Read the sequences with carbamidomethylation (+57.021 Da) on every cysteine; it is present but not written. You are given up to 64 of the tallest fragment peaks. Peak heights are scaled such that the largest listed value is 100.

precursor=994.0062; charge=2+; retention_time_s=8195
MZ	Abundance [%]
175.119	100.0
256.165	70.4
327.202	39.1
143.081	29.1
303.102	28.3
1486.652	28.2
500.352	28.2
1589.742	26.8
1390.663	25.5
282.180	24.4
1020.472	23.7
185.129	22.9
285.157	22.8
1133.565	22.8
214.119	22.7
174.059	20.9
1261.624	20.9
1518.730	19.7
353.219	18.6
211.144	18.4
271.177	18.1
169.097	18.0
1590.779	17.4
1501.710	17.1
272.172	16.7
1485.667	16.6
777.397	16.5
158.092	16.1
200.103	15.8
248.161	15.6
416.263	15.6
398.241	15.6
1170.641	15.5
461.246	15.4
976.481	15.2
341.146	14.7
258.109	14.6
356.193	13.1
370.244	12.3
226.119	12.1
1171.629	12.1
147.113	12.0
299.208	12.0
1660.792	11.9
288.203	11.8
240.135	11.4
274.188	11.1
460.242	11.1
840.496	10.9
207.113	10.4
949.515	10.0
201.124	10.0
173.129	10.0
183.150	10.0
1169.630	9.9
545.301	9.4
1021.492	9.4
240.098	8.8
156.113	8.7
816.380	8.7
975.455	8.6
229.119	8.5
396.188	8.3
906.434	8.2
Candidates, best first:
#1 AALAAAQEQLNETMEQLR (99%)
PTMs: none
Elemental formula: C82H139N25O30S
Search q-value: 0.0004
From protein: Uncharacterized protein (CHLRE_09g392282v5, A0A2K3DE97)
Protein positions: 2945-2962
Taxon: Chlamydomonas reinhardtii
Order taken from the database: T13-M14
Fragment matches: 175.119 is y1+ | 256.165 is b3+ | 327.202 is b4+ | 143.081 is b2+ | 1589.742 is y13+ | 1390.663 is y11+ | 1020.472 is y8+ | 185.129 is internal AL | 1133.565 is y9+ | 214.119 is internal AAA | 1261.624 is y10+ | 1518.730 is y12+ | 271.177 is y2-NH3+ | 1501.710 is y12-NH3+ | 777.397 is y6+ | 158.092 is y1-NH3+ | 200.103 is internal AQ | 416.263 is y3+ | 398.241 is b5+ | 258.109 is internal QE | 356.193 is internal QLN | 370.244 is a5+ | 299.208 is a4+ | 1660.792 is y14+ | 288.203 is y2+ | 949.515 is b10-H2O+ | 545.301 is y4+ | 240.098 is internal QE-H2O | 906.434 is y7+

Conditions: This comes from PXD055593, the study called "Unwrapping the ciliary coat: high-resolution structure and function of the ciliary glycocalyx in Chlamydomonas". The origin of the sample is Chlamydomonas reinhardtii. Sample details: strain: M32; genotype: wild type; material: isolated cilia. Peptides were produced with trypsin as the protease. Setup: Q Exactive HF, HCD.